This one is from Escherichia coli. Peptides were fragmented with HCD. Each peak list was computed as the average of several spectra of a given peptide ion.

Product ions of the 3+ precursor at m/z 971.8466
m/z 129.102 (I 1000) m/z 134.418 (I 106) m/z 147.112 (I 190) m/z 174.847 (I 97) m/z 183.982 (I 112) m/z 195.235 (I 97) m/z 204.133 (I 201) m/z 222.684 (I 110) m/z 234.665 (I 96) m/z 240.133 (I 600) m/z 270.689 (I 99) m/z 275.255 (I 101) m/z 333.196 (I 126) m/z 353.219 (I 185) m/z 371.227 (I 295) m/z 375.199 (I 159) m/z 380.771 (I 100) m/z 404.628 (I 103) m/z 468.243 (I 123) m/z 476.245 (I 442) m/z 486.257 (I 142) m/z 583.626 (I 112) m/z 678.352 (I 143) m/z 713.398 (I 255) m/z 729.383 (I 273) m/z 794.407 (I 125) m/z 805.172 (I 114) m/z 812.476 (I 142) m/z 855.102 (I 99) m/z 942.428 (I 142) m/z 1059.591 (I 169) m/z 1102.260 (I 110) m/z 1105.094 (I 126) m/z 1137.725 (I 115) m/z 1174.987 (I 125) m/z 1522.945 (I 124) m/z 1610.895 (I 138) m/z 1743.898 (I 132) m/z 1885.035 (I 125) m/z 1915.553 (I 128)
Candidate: EKLDNLVFVINC[Carbamidomethyl]NLQRLDGPVTGNGK [90%]
Modified residues: carbamidomethylation on C12; Monoisotopic mass: 2912.5178 Da; Share of listed intensity explained: 54%; Cleavages seen: 8 of 25; Taxon: Escherichia coli
Peak identities: 147.112 (y1), 204.133 (y2), 375.199 (y4), 476.245 (y5), 729.383 (y8), 371.227 (b3), 486.257 (b4), 713.398 (b6), 129.102 (y1-H2O), 240.133 (b2-H2O), 353.219 (b3-H2O), 468.243 (b4-H2O)